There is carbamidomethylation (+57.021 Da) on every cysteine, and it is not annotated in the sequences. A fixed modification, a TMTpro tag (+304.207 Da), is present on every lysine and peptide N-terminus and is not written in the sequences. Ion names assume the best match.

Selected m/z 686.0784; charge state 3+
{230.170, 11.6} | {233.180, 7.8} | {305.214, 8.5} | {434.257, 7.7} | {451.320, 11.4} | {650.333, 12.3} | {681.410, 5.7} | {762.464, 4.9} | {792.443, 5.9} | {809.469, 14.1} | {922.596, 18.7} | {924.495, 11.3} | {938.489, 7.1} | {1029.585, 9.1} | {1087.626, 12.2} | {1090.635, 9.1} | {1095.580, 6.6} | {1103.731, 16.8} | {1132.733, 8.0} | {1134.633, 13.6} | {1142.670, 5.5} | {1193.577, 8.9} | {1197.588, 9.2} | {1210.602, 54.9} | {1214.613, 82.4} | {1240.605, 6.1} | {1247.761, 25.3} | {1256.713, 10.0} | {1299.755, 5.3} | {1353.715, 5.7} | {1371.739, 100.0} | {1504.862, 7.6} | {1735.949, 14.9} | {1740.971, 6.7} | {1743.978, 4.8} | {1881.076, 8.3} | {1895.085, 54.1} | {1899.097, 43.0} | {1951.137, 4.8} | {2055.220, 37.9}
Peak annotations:
305.214,intact tag
451.320,y1
681.410,y3
792.443,y4-NH3
809.469,y4
922.596,b3
924.495,y5
1132.733,b5
1134.633,y7
1247.761,b6
1504.862,b8
Peptide matches: {"AKNPLDQETK": "near certain"}
Monoisotopic mass: 2055.2146 Da
Cleavages seen: 6 of 9
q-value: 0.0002
Protein match: Intraflagellar transport protein 140 homolog (Ift140, F1LY69)
Residues: 1320-1329
Protein's organism: Rattus norvegicus

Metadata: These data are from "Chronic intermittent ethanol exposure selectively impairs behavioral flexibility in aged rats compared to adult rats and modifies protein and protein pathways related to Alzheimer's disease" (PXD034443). Sample species: Rattus norvegicus. Sample details: material: hippocampus; time: aged (70 weeks old at start); tmt mix: ethanol gavage and water gavage rats; fraction: 8. Enzymatic digestion was performed using trypsin. Instrument: Q Exactive HF.